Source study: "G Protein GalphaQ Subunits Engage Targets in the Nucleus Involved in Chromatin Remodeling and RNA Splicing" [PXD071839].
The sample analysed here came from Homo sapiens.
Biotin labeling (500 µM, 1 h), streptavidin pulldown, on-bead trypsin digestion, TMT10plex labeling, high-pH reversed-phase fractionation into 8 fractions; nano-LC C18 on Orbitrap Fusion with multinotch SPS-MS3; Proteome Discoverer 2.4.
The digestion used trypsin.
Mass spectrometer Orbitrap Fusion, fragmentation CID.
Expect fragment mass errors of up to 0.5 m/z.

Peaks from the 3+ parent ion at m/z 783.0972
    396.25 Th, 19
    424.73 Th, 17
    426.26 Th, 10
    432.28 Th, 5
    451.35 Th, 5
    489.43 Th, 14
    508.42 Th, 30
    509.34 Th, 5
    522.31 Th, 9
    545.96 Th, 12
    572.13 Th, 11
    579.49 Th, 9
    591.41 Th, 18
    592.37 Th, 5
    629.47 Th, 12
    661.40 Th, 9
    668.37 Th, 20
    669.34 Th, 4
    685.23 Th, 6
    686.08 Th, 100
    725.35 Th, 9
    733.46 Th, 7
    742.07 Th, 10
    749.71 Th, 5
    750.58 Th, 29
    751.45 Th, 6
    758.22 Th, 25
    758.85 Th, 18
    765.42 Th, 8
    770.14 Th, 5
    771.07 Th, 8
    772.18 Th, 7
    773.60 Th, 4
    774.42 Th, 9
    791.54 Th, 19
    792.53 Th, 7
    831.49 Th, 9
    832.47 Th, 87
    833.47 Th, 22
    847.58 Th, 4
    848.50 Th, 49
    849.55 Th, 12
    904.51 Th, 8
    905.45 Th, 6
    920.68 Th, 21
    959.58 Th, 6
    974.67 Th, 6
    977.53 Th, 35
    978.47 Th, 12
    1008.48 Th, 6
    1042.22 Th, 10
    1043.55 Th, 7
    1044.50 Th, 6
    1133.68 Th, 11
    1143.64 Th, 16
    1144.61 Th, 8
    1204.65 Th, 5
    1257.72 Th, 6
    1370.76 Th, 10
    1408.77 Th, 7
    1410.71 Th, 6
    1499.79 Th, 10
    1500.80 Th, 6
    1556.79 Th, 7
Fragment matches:
686.08: b10++
832.47: b5
848.50: y5
977.53: y6
750.58: b11++
758.22: y11++
833.47: b5 isotope
396.25: y4++
791.54: y4
424.73: y5++
1143.64: b8
489.43: y6++
629.47: b9++
978.47: y6 isotope
545.96: y7++
849.55: y5 isotope
572.13: b8++
1370.76: b10
1499.79: b11
831.49: y5-NH3
522.31: y2
774.42: y4-NH3
1144.61: b8 isotope
904.51: b14-H2O++
792.53: y4 isotope
1556.79: b12
733.46: b4
959.58: y6-H2O
1500.80: b11 isotope
1257.72: b9
1204.65: y8
451.35: y1
770.14: b12-H2O++
Proposed peptide: [TMTpro]-VDVDVPDVNIEGPD[Carbamidomethyl]AK[TMTpro], probability 70%
Neutral mass: 2346.270 Da